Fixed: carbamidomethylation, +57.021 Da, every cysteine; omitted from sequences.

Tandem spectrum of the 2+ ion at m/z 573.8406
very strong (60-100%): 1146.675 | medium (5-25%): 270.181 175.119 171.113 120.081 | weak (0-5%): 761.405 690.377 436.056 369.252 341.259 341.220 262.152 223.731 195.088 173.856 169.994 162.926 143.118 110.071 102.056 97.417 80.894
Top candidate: VAVVAFTQRR - 90%
Modifications: none
Calculated mass: 1145.6669 Da
Matched intensity: 86%
Cleavages seen: 4 of 9
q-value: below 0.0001
Species: Nitrososphaera viennensis
Neutral mass: 1145.667 Da
Order taken from the database: V1-A2, A5-R9
Explained peaks: y1 175.119, b2 171.113, b3 270.181, b4 369.252, y5-NH3 690.377, y6-NH3 761.405, a2 143.118, p 1146.675, internal-AVVA 341.220, imm F 120.081

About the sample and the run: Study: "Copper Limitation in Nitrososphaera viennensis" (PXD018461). The analysed material came from Nitrososphaera viennensis EN76. Experimental condition: strain: EN76; material: cells; treatment: copper limitation (TETA chelator); time: 13 days; extract: TRIzol protein extract. Digest: trypsin. MS instrument: Q Exactive Plus. Where isotope peaks gave a fragment's charge, it was converted to its singly charged m/z.